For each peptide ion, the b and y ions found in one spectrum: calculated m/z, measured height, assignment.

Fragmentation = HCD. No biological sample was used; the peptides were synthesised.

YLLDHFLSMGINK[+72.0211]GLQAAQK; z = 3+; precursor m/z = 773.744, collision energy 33
mz[147.113] = 43 "y1" | mz[275.171] = 15 "y2" | mz[277.155] = 11 "b2" | mz[346.208] = 26 "y3" | mz[417.246] = 38 "y4" | mz[545.304] = 17 "y5" | mz[642.325] = 17 "b5" | mz[658.388] = 21 "y6" | mz[715.410] = 100 "y7" | mz[789.393] = 27 "b6" |
mz[802.911] = 6 "b13++" | mz[902.477] = 34 "b7" | mz[915.526] = 22 "y8" | mz[989.509] = 21 "b8" | mz[1029.569] = 42 "y9" | mz[1120.550] = 11 "b9" | mz[1177.571] = 52 "b10" | mz[1199.674] = 7 "y11" | mz[1290.655] = 10 "b11" | mz[1404.698] = 16 "b12"

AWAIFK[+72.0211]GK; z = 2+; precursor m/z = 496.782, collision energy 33
mz[147.113] = 6 "y1" | mz[204.134] = 12 "y2" | mz[258.124] = 63 "b2" | mz[329.161] = 15 "b3" | mz[404.250] = 43 "y3" | mz[551.319] = 45 "y4" | mz[664.403] = 36 "y5" | mz[735.440] = 100 "y6" | mz[921.519] = 2 "y7"

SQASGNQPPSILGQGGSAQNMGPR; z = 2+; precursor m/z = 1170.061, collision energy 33
mz[175.119] = 3 "y1" | mz[216.098] = 20 "b2" | mz[272.172] = 7 "y2" | mz[287.135] = 20 "b3" | mz[329.193] = 20 "y3" | mz[374.167] = 5 "b4" | mz[460.234] = 7 "y4" | mz[545.231] = 11 "b6" | mz[574.277] = 12 "y5" | mz[673.290] = 18 "b7" |
mz[702.335] = 6 "y6" | mz[773.372] = 6 "y7" | mz[785.394] = 9 "y16++" | mz[833.920] = 89 "y17++" | mz[860.404] = 6 "y8" | mz[917.426] = 13 "y9" | mz[974.447] = 46 "y10" | mz[1026.998] = 3 "y21++" | mz[1102.506] = 12 "y11" | mz[1159.527] = 86 "y12" |
mz[1272.611] = 66 "y13" | mz[1385.695] = 16 "y14" | mz[1472.727] = 8 "y15" | mz[1569.780] = 36 "y16" | mz[1666.833] = 100 "y17"

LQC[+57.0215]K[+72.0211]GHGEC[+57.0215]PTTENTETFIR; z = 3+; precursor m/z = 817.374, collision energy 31
mz[175.119] = 77 "y1" | mz[242.150] = 95 "b2" | mz[288.203] = 24 "y2" | mz[333.184] = 1 "y5++" | mz[427.203] = 6 "b7++" | mz[435.271] = 12 "y3" | mz[536.319] = 82 "y4" | mz[602.297] = 1 "b4" | mz[620.266] = 1 "b10++" | mz[654.825] = 49 "y11++" |
mz[665.362] = 41 "y5" | mz[721.314] = 3 "b12++" | mz[766.409] = 67 "y6" | mz[827.872] = 8 "y14++" | mz[853.398] = 21 "b7" | mz[880.452] = 76 "y7" | mz[924.913] = 11 "y16++" | mz[982.441] = 10 "b8" | mz[1009.495] = 100 "y8" | mz[1024.971] = 3 "y17++" |
mz[1110.543] = 100 "y9" | mz[1138.502] = 2 "b19++" | mz[1211.590] = 38 "y10" | mz[1308.643] = 48 "y11" | mz[1684.705] = 1 "b14"

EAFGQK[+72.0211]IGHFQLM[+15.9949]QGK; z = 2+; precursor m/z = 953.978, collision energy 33
mz[147.113] = 25 "y1" | mz[201.087] = 71 "b2" | mz[204.134] = 76 "y2" | mz[332.193] = 50 "y3" | mz[348.155] = 23 "b3" | mz[405.177] = 10 "b4" | mz[479.228] = 59 "y4" | mz[533.235] = 21 "b5" | mz[592.312] = 34 "y5" | mz[687.864] = 13 "y11++" |
mz[720.371] = 25 "y6" | mz[733.352] = 36 "b6" | mz[780.404] = 17 "y13++" | mz[846.436] = 15 "b7" | mz[852.414] = 7 "b14++" | mz[853.938] = 21 "y14++" | mz[867.439] = 46 "y7" | mz[903.457] = 6 "b8" | mz[1004.498] = 35 "y8" | mz[1040.516] = 24 "b9" |
mz[1061.520] = 100 "y9" | mz[1174.604] = 53 "y10" | mz[1187.584] = 19 "b10" | mz[1315.643] = 34 "b11" | mz[1374.720] = 25 "y11" | mz[1428.727] = 22 "b12" | mz[1559.800] = 14 "y13" | mz[1575.762] = 6 "b13"

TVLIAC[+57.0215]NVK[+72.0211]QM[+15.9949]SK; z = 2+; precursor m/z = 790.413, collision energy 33
mz[147.113] = 4 "y1" | mz[201.123] = 100 "b2" | mz[234.145] = 7 "y2" | mz[314.207] = 70 "b3" | mz[381.180] = 16 "y3" | mz[427.292] = 7 "b4" | mz[498.329] = 2 "b5" | mz[509.239] = 17 "y4" | mz[541.752] = 2 "y8++" | mz[709.355] = 32 "y5" |
mz[808.423] = 10 "y6" | mz[922.466] = 17 "y7" | mz[1153.534] = 15 "y9" | mz[1266.618] = 7 "y10" | mz[1379.702] = 1 "y11"